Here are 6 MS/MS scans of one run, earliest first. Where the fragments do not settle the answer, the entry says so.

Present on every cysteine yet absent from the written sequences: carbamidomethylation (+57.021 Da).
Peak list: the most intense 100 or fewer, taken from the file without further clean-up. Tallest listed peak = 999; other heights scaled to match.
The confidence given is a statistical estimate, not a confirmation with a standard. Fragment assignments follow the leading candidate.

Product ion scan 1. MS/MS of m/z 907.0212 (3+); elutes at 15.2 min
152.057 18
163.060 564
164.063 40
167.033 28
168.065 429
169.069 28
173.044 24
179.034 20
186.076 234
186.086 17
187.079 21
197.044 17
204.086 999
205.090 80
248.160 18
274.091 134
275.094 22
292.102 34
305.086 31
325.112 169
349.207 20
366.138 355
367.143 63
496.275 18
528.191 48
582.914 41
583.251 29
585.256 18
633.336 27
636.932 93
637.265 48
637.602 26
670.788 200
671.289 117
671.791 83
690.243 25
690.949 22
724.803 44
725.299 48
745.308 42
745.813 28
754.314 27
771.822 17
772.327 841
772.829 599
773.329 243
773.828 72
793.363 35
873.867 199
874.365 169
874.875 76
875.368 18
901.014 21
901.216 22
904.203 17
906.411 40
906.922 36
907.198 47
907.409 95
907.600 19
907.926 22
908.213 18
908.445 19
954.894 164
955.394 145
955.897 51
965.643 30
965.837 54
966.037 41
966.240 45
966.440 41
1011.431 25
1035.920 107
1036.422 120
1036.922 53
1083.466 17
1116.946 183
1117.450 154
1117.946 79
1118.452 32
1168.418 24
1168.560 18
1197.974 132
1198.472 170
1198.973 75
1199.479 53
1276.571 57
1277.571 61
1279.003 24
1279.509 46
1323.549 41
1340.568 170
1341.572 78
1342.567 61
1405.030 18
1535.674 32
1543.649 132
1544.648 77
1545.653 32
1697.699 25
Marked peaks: 248.16 (y2), 349.21 (y3), 496.28 (y4), 633.34 (y5), 793.36 (y6), 1011.43 (y8), 585.26 (y10^2), 168.07 (HexNAc-2H2O), 186.08 (HexNAc-H2O), 204.09 (HexNAc), 366.14 (HexHexNAc), 528.19 (Hex2HexNAc), 582.91 (Y2^3), 636.93 (Y3^3), 670.79 (Y0^2), 690.95 (Y4^3), 772.33 (Y1^2), 873.87 (Y2^2), 954.89 (Y3^2), 1035.92 (Y4^2), 1116.95 (Y5^2), 1340.57 (Y0), 1543.65 (Y1), 169.07 (HexNAc-2H2O 13C), 187.08 (HexNAc-H2O 13C), 205.09 (HexNAc 13C), 367.14 (HexHexNAc 13C), 583.25 (Y2^3 13C), 637.27 (Y3^3 13C), 637.60 (Y3^3 13C2), 671.29 (Y0^2 13C), 671.79 (Y0^2 13C2), 772.83 (Y1^2 13C), 773.33 (Y1^2 13C2), 773.83 (Y1^2 13C3), 874.37 (Y2^2 13C), 955.39 (Y3^2 13C), 955.90 (Y3^2 13C2), 1036.42 (Y4^2 13C), 1036.92 (Y4^2 13C2), 1117.45 (Y5^2 13C), 1117.95 (Y5^2 13C2), 1118.45 (Y5^2 13C3), 1341.57 (Y0 13C), 1342.57 (Y0 13C2), 1544.65 (Y1 13C), 1545.65 (Y1 13C2)
Top candidate: NGSAAM[+15.9949]CHFTTK, glycosylated (about 1378 Da of glycan, composition uncertain) (prob. 0.90)

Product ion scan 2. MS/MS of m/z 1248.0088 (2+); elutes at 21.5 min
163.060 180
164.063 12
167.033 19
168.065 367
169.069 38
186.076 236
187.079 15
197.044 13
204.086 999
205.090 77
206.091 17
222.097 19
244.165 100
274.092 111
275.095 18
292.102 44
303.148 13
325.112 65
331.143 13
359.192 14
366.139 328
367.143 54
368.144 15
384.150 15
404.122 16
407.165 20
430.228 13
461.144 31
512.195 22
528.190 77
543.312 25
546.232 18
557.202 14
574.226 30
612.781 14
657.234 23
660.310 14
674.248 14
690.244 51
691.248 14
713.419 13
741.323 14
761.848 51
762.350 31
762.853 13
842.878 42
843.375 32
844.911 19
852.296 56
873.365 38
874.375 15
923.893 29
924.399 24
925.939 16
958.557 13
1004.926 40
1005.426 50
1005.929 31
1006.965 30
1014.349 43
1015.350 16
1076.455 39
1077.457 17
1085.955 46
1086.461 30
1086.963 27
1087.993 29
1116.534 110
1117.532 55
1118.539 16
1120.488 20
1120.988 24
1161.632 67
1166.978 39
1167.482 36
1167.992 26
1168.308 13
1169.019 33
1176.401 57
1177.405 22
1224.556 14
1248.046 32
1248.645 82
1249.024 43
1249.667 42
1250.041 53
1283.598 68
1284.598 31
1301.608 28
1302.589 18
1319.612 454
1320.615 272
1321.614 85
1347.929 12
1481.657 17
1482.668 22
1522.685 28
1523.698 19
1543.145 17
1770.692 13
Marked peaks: 244.17 (y2), 359.19 (y3), 430.23 (y4), 543.31 (y5), 713.42 (y7), 404.12 (b3), 461.14 (b4), 574.23 (b5), 873.37 (b8), 557.20 (b5-NH3), 741.32 (b7-NH3), 546.23 (a5), 168.07 (HexNAc-2H2O), 186.08 (HexNAc-H2O), 204.09 (HexNAc), 366.14 (HexHexNAc), 528.19 (Hex2HexNAc), 660.31 (Y1^2), 761.85 (Y2^2), 842.88 (Y3^2), 923.89 (Y4^2), 1004.93 (Y5^2), 1116.53 (Y0), 1319.61 (Y1), 1522.69 (Y2), 331.14 (internal CGI), 169.07 (HexNAc-2H2O 13C), 187.08 (HexNAc-H2O 13C), 205.09 (HexNAc 13C), 206.09 (HexNAc 13C2), 367.14 (HexHexNAc 13C), 368.14 (HexHexNAc 13C2), 762.35 (Y2^2 13C), 762.85 (Y2^2 13C2), 843.38 (Y3^2 13C), 874.38 (b8 13C), 924.40 (Y4^2 13C), 1005.43 (Y5^2 13C), 1005.93 (Y5^2 13C2), 1117.53 (Y0 13C), 1118.54 (Y0 13C2), 1320.62 (Y1 13C), 1321.61 (Y1 13C2), 1523.70 (Y2 13C)
Top candidate: NECGILADPK with an N-glycan of about 1378 Da, composition not settled (prob. 0.90)

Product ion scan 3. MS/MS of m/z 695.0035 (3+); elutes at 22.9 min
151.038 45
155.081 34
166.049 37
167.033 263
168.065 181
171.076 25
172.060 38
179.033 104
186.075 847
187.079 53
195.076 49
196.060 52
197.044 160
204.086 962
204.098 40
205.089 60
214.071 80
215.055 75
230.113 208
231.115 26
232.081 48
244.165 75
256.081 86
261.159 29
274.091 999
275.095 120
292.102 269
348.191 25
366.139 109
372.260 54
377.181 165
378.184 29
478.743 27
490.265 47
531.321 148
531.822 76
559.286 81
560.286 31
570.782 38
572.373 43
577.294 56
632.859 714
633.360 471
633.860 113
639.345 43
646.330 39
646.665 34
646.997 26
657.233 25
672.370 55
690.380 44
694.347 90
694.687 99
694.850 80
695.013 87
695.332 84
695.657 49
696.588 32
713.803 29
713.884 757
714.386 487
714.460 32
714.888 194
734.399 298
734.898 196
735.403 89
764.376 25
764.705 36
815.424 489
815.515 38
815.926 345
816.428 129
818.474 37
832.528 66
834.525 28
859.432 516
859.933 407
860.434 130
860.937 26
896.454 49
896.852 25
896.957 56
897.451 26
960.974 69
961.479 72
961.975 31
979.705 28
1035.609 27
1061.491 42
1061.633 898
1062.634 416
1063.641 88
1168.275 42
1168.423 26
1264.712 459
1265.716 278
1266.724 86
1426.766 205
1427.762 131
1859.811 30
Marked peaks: 244.17 (y2), 372.26 (y3), 572.37 (y5), 832.53 (y7), 230.11 (b2), 377.18 (b3), 490.27 (b4), 577.29 (b5), 690.38 (b6), 818.47 (b7), 559.29 (b5-H2O), 672.37 (b6-H2O), 168.07 (HexNAc-2H2O), 186.08 (HexNAc-H2O), 204.09 (HexNAc), 274.09 (NeuAc-H2O), 292.10 (NeuAc), 366.14 (HexHexNAc), 531.32 (Y0^2), 632.86 (Y1^2), 657.23 (HexHexNAcNeuAc), 1061.63 (Y0), 1264.71 (Y1), 261.16 (internal FI), 348.19 (internal FIS), 187.08 (HexNAc-H2O 13C), 205.09 (HexNAc 13C), 231.12 (b2 13C), 275.10 (NeuAc-H2O 13C), 378.18 (b3 13C), 531.82 (Y0^2 13C), 560.29 (b5-H2O 13C), 633.36 (Y1^2 13C), 633.86 (Y1^2 13C2), 1062.63 (Y0 13C), 1063.64 (Y0 13C2), 1265.72 (Y1 13C), 1266.72 (Y1 13C2)
Top candidate: TQFISLKPK plus O-linked sugar of composition HexNAc2Hex2NeuAc1 (+1021.360 Da), site not determined (prob. 0.90)

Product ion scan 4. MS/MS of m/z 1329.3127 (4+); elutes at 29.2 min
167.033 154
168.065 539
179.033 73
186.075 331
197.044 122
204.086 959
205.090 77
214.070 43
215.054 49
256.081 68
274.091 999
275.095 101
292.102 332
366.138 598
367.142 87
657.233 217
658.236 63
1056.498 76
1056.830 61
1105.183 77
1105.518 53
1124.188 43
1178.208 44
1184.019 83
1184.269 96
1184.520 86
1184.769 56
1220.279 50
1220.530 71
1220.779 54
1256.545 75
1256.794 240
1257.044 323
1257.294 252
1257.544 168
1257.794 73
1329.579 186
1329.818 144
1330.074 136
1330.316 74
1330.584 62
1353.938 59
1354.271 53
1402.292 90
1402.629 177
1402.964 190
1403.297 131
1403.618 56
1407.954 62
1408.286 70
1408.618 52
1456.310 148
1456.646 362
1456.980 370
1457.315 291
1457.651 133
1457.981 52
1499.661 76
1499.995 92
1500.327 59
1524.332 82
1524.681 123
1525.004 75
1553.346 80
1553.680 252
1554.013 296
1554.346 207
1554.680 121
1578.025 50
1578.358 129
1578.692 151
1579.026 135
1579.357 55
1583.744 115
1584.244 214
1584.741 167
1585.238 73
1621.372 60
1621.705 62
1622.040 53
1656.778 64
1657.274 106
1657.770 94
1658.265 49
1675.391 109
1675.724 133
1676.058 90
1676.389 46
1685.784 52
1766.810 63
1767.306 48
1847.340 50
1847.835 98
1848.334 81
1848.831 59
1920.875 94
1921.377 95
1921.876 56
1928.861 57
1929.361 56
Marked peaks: -
Top candidate: not identified

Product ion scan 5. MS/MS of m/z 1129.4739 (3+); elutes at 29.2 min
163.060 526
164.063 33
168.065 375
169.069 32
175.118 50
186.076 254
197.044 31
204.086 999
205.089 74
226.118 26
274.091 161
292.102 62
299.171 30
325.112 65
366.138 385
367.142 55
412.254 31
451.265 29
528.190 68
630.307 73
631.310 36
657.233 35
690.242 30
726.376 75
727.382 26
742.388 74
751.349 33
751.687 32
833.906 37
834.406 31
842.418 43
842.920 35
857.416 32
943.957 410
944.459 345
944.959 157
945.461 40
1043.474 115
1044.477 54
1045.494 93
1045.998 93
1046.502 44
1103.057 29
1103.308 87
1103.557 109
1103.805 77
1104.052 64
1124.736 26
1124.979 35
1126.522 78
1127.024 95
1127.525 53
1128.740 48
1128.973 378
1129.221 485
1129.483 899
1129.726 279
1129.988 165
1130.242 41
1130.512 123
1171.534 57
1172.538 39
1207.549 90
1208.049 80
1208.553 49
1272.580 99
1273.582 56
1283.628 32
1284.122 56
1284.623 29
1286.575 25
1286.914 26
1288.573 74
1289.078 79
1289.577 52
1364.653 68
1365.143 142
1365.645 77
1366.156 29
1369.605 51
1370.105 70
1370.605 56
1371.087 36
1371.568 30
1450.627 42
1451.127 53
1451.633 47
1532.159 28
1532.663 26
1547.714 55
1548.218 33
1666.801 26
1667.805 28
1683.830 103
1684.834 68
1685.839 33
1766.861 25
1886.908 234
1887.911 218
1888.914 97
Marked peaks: 175.12 (y1), 451.27 (y3), 742.39 (y5), 857.42 (y6), 1043.47 (y8), 1171.53 (y9), 1272.58 (y10), 299.17 (b3), 412.25 (b4), 168.07 (HexNAc-2H2O), 186.08 (HexNAc-H2O), 204.09 (HexNAc), 366.14 (HexHexNAc), 528.19 (Hex2HexNAc), 751.35 (Y3^3), 842.42 (Y0^2), 943.96 (Y1^2), 1045.49 (Y2^2), 1126.52 (Y3^2), 1207.55 (Y4^2), 1288.57 (Y5^2), 1683.83 (Y0), 1886.91 (Y1), 169.07 (HexNAc-2H2O 13C), 205.09 (HexNAc 13C), 367.14 (HexHexNAc 13C), 751.69 (Y3^3 13C), 842.92 (Y0^2 13C), 944.46 (Y1^2 13C), 944.96 (Y1^2 13C2), 945.46 (Y1^2 13C3), 1044.48 (y8 13C), 1046.00 (Y2^2 13C), 1046.50 (Y2^2 13C2), 1127.02 (Y3^2 13C), 1127.53 (Y3^2 13C2), 1172.54 (y9 13C), 1208.05 (Y4^2 13C), 1208.55 (Y4^2 13C2), 1273.58 (y10 13C), 1289.08 (Y5^2 13C), 1289.58 (Y5^2 13C2), 1684.83 (Y0 13C), 1685.84 (Y0 13C2), 1887.91 (Y1 13C), 1888.91 (Y1 13C2)
Top candidate: LANLTQGEDQYYLR with an N-glycan of about 1703 Da, composition not settled (prob. 0.90)

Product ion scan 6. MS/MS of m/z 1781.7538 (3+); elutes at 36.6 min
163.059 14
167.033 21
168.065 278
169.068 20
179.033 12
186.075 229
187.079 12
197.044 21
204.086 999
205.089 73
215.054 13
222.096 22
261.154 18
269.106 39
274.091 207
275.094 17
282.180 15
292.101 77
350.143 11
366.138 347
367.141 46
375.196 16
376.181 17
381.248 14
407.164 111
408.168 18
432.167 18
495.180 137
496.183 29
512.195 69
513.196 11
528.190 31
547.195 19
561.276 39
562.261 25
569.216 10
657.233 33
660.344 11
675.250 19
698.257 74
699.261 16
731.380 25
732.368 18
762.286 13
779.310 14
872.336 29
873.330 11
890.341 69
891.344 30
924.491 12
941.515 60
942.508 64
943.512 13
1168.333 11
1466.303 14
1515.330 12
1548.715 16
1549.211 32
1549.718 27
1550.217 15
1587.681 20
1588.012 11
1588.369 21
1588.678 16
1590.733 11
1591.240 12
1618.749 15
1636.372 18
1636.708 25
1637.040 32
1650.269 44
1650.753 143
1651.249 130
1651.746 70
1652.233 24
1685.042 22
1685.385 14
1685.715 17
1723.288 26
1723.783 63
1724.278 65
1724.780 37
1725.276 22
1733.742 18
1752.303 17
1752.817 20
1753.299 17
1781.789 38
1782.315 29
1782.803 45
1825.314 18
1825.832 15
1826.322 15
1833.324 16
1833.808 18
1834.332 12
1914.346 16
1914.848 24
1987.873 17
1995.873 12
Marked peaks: 261.15 (y3), 375.20 (y4), 561.28 (y5), 660.34 (y6), 731.38 (y7), 941.52 (y9), 269.11 (b2), 432.17 (b3), 547.20 (b4), 675.25 (b5), 762.29 (b6), 890.34 (b7), 924.49 (y9-NH3), 872.34 (b7-H2O), 168.07 (HexNAc-2H2O), 186.08 (HexNAc-H2O), 204.09 (HexNAc), 274.09 (NeuAc-H2O), 292.10 (NeuAc), 366.14 (HexHexNAc), 512.20 (HexHexNAcFuc), 528.19 (Hex2HexNAc), 657.23 (HexHexNAcNeuAc), 1548.72 (Y0^2), 1723.29 (Y1+Fuc^2), 282.18 (internal PIA), 381.25 (internal VPIA), 169.07 (HexNAc-2H2O 13C), 187.08 (HexNAc-H2O 13C), 205.09 (HexNAc 13C), 275.09 (NeuAc-H2O 13C), 367.14 (HexHexNAc 13C), 513.20 (HexHexNAcFuc 13C), 891.34 (b7 13C), 1549.21 (Y0^2 13C), 1549.72 (Y0^2 13C2), 1550.22 (Y0^2 13C3), 1723.78 (Y1+Fuc^2 13C), 1724.28 (Y1+Fuc^2 13C2), 1724.78 (Y1+Fuc^2 13C3)
Top candidate: MHYDQSQPPYYNVTAM[+15.9949]NVPIAVWNGGK plus an N-glycan near 2247 Da; its composition is open (prob. 0.90)

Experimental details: Protein digestion was performed with trypsin. Acquired with HCD fragmentation.